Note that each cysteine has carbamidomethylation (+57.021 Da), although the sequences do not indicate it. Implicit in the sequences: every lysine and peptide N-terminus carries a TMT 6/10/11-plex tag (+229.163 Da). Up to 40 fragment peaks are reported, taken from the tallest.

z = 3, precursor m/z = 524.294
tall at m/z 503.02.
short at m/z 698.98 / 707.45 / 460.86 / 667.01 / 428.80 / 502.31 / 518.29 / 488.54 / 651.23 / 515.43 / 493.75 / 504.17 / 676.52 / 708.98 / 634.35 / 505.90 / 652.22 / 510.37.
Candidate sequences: unidentified

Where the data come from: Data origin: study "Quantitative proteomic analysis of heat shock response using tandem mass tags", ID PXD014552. Taxonomy: Saccharomyces cerevisiae. Sample conditions: run type: fraction series; method: TMT 2-plex, multinotch SPS-MS3, Orbitrap Fusion; fraction: fraction 18. Low-resolution MS/MS; allow 0.5 m/z on fragment masses.